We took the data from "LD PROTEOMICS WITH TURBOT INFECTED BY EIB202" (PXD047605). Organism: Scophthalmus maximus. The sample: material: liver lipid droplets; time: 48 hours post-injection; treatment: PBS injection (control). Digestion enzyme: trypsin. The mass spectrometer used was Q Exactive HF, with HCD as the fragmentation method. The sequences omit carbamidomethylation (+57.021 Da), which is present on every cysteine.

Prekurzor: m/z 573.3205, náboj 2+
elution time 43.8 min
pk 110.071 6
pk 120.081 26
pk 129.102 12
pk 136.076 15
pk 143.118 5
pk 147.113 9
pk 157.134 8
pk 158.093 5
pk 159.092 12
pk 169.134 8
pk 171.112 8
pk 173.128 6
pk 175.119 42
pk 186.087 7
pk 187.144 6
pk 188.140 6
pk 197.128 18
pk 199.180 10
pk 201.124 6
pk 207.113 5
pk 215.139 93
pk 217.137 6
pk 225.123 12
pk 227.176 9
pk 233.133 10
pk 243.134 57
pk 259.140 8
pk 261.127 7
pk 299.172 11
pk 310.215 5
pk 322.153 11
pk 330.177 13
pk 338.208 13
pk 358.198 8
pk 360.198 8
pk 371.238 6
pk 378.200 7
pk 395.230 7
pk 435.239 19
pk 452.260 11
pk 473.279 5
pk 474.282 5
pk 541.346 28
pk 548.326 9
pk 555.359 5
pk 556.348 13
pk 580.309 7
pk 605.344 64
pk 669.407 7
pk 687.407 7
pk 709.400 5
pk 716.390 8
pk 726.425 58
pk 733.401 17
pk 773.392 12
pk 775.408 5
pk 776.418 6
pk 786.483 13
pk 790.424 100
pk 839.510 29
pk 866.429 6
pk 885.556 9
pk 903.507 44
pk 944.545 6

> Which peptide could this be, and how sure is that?
  ELLGQGLLM(ox)R, 99%

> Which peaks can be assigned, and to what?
{"790.42": "y7", "215.14": "a2", "605.34": "y5", "726.43": "y7-64", "243.13": "b2", "903.51": "y8", "175.12": "y1", "839.51": "y8-64", "541.35": "y5-64", "435.24": "y3", "733.40": "y6", "338.21": "b3-18", "225.12": "b2-18", "773.39": "y7-17", "299.17": "internal-LGQ", "452.26": "y8(2+)", "322.15": "y2", "233.13": "internal-LM(ox)-28", "199.18": "internal-LL-28", "548.33": "y4", "227.18": "internal-LL", "171.11": "internal-LG", "186.09": "internal-GQ", "580.31": "b6-18", "669.41": "y6-64", "261.13": "internal-LM(ox)", "395.23": "b4-18", "371.24": "y3-64", "143.12": "internal-LG-28", "158.09": "y1-17"}

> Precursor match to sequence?
The error is -0.9 ppm relative to the theoretical m/z of 573.3210.